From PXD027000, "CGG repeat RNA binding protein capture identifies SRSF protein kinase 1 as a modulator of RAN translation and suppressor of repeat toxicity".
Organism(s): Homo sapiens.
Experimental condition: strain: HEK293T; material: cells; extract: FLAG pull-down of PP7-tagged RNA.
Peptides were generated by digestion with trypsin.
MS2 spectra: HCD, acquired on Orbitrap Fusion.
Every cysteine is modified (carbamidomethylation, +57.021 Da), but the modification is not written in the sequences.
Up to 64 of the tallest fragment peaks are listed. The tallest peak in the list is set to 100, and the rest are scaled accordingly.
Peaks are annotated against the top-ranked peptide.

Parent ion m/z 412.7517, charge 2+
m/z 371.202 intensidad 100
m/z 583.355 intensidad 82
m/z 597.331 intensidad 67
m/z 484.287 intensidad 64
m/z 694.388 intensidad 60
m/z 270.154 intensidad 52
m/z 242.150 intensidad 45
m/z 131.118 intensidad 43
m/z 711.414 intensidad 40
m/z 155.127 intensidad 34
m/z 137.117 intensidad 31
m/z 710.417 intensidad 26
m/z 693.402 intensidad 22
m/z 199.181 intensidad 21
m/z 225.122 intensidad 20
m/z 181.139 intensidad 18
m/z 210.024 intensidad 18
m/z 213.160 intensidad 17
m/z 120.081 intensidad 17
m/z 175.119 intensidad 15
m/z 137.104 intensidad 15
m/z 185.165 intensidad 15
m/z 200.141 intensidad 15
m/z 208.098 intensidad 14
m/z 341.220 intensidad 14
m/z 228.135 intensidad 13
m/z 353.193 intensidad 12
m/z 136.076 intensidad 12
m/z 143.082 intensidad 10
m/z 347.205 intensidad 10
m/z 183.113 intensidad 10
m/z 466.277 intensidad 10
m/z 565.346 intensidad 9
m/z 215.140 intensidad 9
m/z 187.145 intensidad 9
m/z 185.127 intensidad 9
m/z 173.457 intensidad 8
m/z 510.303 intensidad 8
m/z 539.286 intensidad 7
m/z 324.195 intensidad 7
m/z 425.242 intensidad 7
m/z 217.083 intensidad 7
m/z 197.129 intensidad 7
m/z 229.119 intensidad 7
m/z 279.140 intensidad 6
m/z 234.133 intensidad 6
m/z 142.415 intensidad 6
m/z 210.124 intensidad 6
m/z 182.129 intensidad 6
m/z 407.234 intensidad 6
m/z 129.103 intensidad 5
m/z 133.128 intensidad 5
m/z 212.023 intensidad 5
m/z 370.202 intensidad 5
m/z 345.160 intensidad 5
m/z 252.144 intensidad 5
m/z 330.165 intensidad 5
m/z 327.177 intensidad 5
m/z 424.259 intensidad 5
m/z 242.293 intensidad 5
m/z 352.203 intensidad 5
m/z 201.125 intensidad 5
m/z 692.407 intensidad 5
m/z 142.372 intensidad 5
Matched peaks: 155.13 = y1 | 270.15 = y2 | 371.20 = y3 | 484.29 = y4 | 583.36 = y5 | 711.41 = y6 | 242.15 = b2 | 341.22 = b3 | 137.12 = y1-18 | 252.14 = y2-18 | 353.19 = y3-18 | 466.28 = y4-18 | 234.13 = y4-17^2+ | 565.35 = y5-18 | 693.40 = y6-18 | 694.39 = y6-17 | 347.21 = y6-18^2+ | 225.12 = b2-17 | 324.20 = b3-17 | 185.17 = internal-VL-28 | 187.15 = internal-LT-28 | 197.13 = internal-LT-18 | 200.14 = internal-QV-28 | 213.16 = internal-VL | 215.14 = internal-LT | 217.08 = internal-TD | 228.14 = internal-QV | 330.17 = internal-LTD
First choice: IQVLTDK(+8.01)
Certainty: very strong
Modified residues: a heavy SILAC label on K7
Molecular formula: C30[13C]6H65N7[15N]2O12
Error: -0.8 ppm
Matched intensity: 63%
Bonds covered: 6 of 6
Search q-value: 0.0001
Measured neutral mass: 823.489 Da